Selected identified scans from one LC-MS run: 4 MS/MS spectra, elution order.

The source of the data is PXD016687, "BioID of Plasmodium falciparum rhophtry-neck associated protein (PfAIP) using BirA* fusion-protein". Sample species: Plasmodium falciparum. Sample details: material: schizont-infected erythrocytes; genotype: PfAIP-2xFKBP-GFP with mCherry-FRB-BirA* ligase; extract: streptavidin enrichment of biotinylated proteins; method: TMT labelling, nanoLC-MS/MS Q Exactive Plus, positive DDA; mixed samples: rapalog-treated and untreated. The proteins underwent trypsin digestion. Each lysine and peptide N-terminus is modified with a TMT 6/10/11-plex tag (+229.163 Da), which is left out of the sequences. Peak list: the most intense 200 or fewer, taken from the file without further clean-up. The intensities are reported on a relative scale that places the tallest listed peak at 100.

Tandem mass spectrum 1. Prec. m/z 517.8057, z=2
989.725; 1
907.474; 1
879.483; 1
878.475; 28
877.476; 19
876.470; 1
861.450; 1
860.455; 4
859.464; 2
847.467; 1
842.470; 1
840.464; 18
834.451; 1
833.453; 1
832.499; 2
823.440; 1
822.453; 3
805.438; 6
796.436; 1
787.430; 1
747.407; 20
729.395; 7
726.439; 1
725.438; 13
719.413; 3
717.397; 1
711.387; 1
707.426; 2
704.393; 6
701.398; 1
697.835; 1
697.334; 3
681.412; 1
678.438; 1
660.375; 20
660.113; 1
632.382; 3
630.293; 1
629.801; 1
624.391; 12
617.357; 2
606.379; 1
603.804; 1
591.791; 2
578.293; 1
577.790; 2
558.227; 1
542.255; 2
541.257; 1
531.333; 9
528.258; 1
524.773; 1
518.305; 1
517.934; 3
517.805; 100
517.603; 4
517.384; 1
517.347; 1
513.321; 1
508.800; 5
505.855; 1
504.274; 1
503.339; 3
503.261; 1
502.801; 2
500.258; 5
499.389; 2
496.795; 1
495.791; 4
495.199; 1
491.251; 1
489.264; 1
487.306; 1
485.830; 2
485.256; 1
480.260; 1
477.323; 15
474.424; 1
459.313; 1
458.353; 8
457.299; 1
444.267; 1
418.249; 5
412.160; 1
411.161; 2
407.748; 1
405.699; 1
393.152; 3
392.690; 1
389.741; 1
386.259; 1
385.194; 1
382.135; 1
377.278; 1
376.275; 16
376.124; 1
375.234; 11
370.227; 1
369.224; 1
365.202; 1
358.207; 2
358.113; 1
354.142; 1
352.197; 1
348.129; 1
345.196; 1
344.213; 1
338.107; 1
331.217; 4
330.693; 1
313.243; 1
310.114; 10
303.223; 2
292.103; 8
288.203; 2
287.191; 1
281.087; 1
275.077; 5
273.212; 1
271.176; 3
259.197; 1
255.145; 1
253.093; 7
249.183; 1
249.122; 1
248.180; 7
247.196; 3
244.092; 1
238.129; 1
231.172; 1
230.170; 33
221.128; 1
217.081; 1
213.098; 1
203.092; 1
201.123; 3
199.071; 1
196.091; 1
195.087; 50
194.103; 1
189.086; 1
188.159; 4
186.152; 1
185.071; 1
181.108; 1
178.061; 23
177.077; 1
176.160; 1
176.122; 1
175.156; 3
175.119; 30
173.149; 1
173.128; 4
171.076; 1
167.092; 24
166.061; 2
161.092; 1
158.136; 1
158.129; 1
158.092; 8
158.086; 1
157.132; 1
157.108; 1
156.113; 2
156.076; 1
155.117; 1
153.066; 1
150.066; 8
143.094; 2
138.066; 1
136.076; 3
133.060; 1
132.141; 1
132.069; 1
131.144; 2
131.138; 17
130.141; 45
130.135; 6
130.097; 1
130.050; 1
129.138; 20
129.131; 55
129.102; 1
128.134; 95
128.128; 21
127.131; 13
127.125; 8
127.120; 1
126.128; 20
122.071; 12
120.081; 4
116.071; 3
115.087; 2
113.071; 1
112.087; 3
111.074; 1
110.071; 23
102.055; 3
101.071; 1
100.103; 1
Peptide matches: {"TSLESIR": 0.99}
Assignments:
102.055  imm(E)
112.087  imm(R-NH3)
126.128  reporter ion
127.120  reporter ion
127.125  reporter ion
127.131  reporter ion
128.128  reporter ion
128.134  reporter ion
129.131  reporter ion
129.138  reporter ion
130.135  reporter ion
130.141  reporter ion
131.138  reporter ion
131.144  reporter ion
132.141  reporter ion isotope
157.108  y1-H2O
158.092  y1-NH3
175.119  y1
176.122  y1 isotope
230.170  tag ion
231.172  tag ion isotope
271.176  y2-NH3
288.203  y2
303.223  a1
331.217  b1
358.207  y3-NH3
375.234  y3
418.249  b2
503.339  a3
504.274  y4
508.800  prec-H2O²⁺
513.321  b3-H2O
517.805  prec²⁺
518.305  prec²⁺ isotope
531.333  b3
617.357  y5
632.382  a4
660.375  b4
704.393  y6
719.413  a5
729.395  b5-H2O
747.407  b5

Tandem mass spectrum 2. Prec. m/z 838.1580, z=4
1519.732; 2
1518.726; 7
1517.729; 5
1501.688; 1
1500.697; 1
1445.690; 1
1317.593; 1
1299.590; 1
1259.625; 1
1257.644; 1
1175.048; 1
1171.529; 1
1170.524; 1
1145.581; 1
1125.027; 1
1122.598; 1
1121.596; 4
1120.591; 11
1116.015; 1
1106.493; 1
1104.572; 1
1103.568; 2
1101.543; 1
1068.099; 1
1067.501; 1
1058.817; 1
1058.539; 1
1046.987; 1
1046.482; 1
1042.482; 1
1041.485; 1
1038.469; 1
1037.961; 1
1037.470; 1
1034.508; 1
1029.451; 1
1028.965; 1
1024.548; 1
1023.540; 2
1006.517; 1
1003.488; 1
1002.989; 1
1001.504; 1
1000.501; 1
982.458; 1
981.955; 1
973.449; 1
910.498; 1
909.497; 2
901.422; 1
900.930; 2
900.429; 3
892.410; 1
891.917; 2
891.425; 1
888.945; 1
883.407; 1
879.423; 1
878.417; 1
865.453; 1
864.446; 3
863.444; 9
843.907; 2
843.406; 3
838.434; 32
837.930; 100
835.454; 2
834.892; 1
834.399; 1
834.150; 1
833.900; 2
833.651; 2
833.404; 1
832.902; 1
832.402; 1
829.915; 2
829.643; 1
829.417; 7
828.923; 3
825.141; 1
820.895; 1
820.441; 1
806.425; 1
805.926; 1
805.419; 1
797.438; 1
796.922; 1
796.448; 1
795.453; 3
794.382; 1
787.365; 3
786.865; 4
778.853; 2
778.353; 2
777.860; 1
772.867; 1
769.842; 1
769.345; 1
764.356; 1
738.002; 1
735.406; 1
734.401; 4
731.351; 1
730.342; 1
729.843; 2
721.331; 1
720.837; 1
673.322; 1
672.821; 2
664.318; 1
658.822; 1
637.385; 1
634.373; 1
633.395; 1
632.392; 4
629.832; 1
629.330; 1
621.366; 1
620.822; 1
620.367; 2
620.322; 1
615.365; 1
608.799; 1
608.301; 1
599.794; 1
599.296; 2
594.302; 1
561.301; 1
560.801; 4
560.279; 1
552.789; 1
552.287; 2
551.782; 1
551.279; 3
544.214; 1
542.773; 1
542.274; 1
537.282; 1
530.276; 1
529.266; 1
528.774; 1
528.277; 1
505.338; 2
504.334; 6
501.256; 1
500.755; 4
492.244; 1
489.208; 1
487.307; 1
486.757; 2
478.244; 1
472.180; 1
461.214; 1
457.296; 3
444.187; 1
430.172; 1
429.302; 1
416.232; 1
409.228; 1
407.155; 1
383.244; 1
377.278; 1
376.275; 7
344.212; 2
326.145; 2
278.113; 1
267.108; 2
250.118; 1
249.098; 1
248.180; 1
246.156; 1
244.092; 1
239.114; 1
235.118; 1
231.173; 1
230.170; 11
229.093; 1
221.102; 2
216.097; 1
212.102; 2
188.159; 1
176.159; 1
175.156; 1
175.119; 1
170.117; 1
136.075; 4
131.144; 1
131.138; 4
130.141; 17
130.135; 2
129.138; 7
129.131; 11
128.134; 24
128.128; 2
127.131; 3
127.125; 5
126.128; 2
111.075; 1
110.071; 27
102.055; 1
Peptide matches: {"NIYNEHTNENNINYEHPNNYQQK via the M+1 peak": 0.99}
Assignments:
102.055  imm(E)
110.071  imm(H)
111.075  imm(H) isotope
126.128  reporter ion
127.125  reporter ion
127.131  reporter ion
128.128  reporter ion
128.134  reporter ion
129.131  reporter ion
129.138  reporter ion
130.135  reporter ion
130.141  reporter ion
131.138  reporter ion
131.144  reporter ion
136.075  imm(Y)
212.102  int(PN)
216.097  int(TN)
221.102  int(HT-H2O)
229.093  int(NN)
230.170  tag ion
231.173  tag ion isotope
235.118  int(HP)
239.114  int(HT)
244.092  int(NE)
249.098  int(EH-H2O)
250.118  int(YN-CO)
267.108  int(EH)
278.113  int(YN)
326.145  int(PNN)
344.212  b1
376.275  y1
377.278  y1 isotope
407.155  int(YNE)
429.302  a2
430.172  int(YEH)
457.296  b2
472.180  int(NENN)
487.307  y2-NH3
489.208  int(PNNY)
492.244  b6-NH3²⁺
500.755  b6²⁺
501.256  b6²⁺ isotope
504.334  y2
505.338  y2 isotope
542.274  b7-H2O²⁺
542.773  b7-H2O²⁺ isotope
544.214  int(YNEH)
551.279  b7²⁺
551.782  b7²⁺ isotope
560.801  y7²⁺
561.301  y7²⁺ isotope
599.296  b8-H2O²⁺
599.794  b8-H2O²⁺ isotope
608.301  b8²⁺
608.799  b8²⁺ isotope
615.365  y3-NH3
629.330  y8²⁺
629.832  y8²⁺ isotope
632.392  y3
633.395  y3 isotope
672.821  b9²⁺
673.322  b9²⁺ isotope
720.837  b10-H2O²⁺
721.331  b10-NH3²⁺
729.843  b10²⁺
730.342  b10²⁺ isotope
734.401  b4
735.406  b4 isotope
777.860  b11-H2O²⁺
778.353  b11-NH3²⁺
778.853  b11-NH3²⁺ isotope
786.865  b11²⁺
787.365  b11²⁺ isotope
795.453  y4
832.402  y11²⁺
832.902  y11²⁺ isotope
833.404  y11²⁺ 2nd isotope
833.651  prec-NH3⁴⁺
833.900  prec-NH3⁴⁺ isotope
834.150  prec-NH3⁴⁺ 2nd isotope
834.399  prec-NH3⁴⁺ 3rd isotope
834.892  b12-NH3²⁺
835.454  a5
843.406  b12²⁺
843.907  b12²⁺ isotope
863.444  b5
864.446  b5 isotope
865.453  b5 2nd isotope
888.945  y12²⁺
891.425  b13-H2O²⁺
891.917  b13-NH3²⁺
900.429  b13²⁺
900.930  b13²⁺ isotope
909.497  y5
910.498  y5 isotope
973.449  b14-NH3²⁺
981.955  b14²⁺
982.458  b14²⁺ isotope
1000.501  b6
1001.504  b6 isotope
1002.989  y14²⁺
1003.488  y14²⁺ isotope
1006.517  y6-NH3
1023.540  y6
1024.548  y6 isotope
1037.470  b15-H2O²⁺
1037.961  b15-NH3²⁺
1038.469  b15-NH3²⁺ isotope
1046.482  b15²⁺
1046.987  b15²⁺ isotope
1067.501  y15²⁺
1101.543  b7
1103.568  y7-NH3
1104.572  y7-NH3 isotope
1106.493  b16-NH3²⁺
1116.015  y16-NH3²⁺
1120.591  y7
1121.596  y7 isotope
1122.598  y7 2nd isotope
1175.048  y17²⁺
1257.644  y8
1299.590  y19-NH3²⁺

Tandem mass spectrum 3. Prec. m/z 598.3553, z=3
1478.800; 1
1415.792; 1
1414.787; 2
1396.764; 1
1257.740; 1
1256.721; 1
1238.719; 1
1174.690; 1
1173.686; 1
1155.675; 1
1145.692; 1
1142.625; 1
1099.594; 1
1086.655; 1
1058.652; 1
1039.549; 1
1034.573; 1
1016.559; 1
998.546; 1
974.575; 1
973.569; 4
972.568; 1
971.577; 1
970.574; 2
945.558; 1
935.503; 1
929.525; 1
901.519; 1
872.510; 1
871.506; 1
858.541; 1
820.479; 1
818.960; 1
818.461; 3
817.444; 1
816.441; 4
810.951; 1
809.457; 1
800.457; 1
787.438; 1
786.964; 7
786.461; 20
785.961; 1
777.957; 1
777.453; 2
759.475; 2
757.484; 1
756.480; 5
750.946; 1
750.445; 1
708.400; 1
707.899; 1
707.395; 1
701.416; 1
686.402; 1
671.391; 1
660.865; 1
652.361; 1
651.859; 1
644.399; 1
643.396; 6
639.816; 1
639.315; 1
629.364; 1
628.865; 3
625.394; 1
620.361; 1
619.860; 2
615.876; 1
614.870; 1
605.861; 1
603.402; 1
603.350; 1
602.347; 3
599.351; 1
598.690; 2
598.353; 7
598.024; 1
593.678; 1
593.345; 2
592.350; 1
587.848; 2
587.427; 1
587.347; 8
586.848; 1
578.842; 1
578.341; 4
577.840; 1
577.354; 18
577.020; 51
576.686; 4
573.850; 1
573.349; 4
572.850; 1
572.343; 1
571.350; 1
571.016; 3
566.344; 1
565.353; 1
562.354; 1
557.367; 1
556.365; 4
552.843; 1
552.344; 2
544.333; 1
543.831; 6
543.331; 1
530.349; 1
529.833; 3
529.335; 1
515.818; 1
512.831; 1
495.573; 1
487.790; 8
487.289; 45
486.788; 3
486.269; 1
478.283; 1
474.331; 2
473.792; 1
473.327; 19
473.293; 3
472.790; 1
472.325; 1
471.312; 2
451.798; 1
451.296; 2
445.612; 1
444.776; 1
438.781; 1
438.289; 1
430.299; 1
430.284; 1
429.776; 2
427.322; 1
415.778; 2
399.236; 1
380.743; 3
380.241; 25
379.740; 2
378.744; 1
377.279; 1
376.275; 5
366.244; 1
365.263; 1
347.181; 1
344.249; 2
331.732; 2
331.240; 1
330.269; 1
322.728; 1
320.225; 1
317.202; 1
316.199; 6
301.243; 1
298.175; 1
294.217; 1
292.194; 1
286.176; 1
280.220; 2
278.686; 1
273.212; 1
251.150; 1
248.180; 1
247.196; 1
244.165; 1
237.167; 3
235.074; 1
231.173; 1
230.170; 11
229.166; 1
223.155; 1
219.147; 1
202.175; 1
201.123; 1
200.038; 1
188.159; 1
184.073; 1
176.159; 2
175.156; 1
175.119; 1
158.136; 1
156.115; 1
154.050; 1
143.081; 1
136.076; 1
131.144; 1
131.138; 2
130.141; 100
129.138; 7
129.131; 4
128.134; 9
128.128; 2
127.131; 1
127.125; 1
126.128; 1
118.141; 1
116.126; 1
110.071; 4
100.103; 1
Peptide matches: {"KGDVDISM(ox)PK": 0.99}
Assignments:
126.128  reporter ion
127.125  reporter ion
127.131  reporter ion
128.128  reporter ion
128.134  reporter ion
129.131  reporter ion
129.138  reporter ion
130.141  reporter ion
131.138  reporter ion
131.144  reporter ion
201.123  int(IS)
230.170  tag ion
231.173  tag ion isotope
235.074  int(SM(ox))
237.167  y2²⁺
294.217  b1²⁺
322.728  b2²⁺
376.275  y1
377.279  y1 isotope
380.241  b3²⁺
380.743  b3²⁺ isotope
429.776  b4²⁺
473.327  y2
474.331  y2 isotope
478.283  b5-H2O²⁺
487.289  b5²⁺
487.790  b5²⁺ isotope
543.831  b6²⁺
544.333  b6²⁺ isotope
556.365  y3-CH4SO
557.367  y3-CH4SO isotope
577.020  prec-CH4SO³⁺
577.354  prec-CH4SO³⁺ isotope
578.341  b7-H2O²⁺
578.842  b7-H2O²⁺ isotope
587.347  b7²⁺
587.427  b1
587.848  b7²⁺ isotope
592.350  prec-H2O³⁺
598.353  prec³⁺
598.690  prec³⁺ isotope
643.396  y4-CH4SO
644.399  y4-CH4SO isotope
651.859  b8-H2O²⁺
652.361  b8-H2O²⁺ isotope
660.865  b8²⁺
707.395  y4
708.400  y4 isotope
756.480  y5-CH4SO
757.484  y5-CH4SO isotope
759.475  b3
820.479  y5
858.541  b4
871.506  y6-CH4SO
872.510  y6-CH4SO isotope
935.503  y6
970.574  y7-CH4SO
971.577  y7-CH4SO isotope
973.569  b5
974.575  b5 isotope
1016.559  y7-H2O
1034.573  y7
1058.652  a6
1086.655  b6
1142.625  y9-CH4SO
1145.692  a7
1155.675  b7-H2O
1173.686  b7
1174.690  b7 isotope
1256.721  b8-CH4SO

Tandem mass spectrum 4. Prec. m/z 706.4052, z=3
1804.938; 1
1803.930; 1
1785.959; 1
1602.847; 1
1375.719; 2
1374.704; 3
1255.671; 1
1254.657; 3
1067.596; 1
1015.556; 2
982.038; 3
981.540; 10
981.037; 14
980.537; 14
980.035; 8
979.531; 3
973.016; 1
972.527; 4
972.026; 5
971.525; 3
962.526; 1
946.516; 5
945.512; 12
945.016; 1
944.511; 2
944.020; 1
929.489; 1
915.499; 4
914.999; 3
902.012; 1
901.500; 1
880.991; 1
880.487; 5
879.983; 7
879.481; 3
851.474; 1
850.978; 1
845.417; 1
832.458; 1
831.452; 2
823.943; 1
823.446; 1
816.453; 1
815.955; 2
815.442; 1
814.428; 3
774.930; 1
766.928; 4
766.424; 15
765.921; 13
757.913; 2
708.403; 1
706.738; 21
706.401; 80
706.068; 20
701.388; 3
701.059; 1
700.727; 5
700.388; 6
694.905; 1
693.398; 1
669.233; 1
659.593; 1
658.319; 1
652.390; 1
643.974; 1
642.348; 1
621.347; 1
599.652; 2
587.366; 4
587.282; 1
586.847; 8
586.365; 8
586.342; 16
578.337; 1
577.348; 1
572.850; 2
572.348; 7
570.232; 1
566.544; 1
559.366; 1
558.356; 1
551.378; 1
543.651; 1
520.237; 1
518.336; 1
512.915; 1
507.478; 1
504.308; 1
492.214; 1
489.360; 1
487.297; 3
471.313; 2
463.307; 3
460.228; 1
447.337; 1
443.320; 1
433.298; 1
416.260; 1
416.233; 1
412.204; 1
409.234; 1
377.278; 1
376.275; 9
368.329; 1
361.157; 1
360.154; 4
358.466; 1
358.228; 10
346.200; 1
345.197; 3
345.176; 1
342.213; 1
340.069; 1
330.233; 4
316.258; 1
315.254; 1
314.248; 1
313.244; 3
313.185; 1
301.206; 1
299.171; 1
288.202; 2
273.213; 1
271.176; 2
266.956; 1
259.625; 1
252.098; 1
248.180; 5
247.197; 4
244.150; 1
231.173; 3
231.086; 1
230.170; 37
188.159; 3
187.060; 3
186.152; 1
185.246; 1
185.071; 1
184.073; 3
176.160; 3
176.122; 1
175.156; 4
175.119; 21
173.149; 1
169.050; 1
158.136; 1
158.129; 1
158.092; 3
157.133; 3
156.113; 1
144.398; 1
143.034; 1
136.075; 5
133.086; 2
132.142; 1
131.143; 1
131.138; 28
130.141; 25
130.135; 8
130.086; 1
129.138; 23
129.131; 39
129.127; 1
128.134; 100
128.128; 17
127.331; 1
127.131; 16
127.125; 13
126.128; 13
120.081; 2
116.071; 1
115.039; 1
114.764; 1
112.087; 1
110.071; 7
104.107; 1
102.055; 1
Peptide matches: {"QIDNNKPFDVAGAIR via the M+1 peak": 0.99}
Assignments:
112.087  imm(R-NH3)
120.081  imm(F)
126.128  reporter ion
127.125  reporter ion
127.131  reporter ion
128.128  reporter ion
128.134  reporter ion
129.127  reporter ion
129.131  reporter ion
129.138  reporter ion
130.135  reporter ion
130.141  reporter ion
131.138  reporter ion
131.143  reporter ion
132.142  reporter ion isotope
158.092  y1-NH3
175.119  y1
176.122  y1 isotope
230.170  tag ion
231.173  tag ion isotope
244.150  y5²⁺
271.176  y2-NH3
288.202  y2
299.171  int(VAGA)
313.185  int(AGAI)
330.233  a1
342.213  y3-NH3
358.228  b1
360.154  int(PFD)
361.157  int(PFD) isotope
416.260  y4
443.320  a2
471.313  b2
487.297  y5
586.342  b3
586.365  y6
587.282  int(PFDVAG)
587.366  y6 isotope
700.388  b4
701.388  b4 isotope
706.068  prec³⁺
706.401  prec³⁺ isotope
706.738  prec³⁺ 2nd isotope
708.403  b8²⁺
765.921  b9²⁺
766.424  b9²⁺ isotope
766.928  b9²⁺ 2nd isotope
814.428  b5
815.442  b10²⁺
823.446  y13²⁺
823.943  y13²⁺ isotope
850.978  b11²⁺
851.474  b11²⁺ isotope
879.481  b12²⁺
879.983  y14²⁺
880.487  y14²⁺ isotope
880.991  y14²⁺ 2nd isotope
914.999  b13²⁺
915.499  b13²⁺ isotope
945.512  y9
946.516  y9 isotope
962.526  b14-H2O²⁺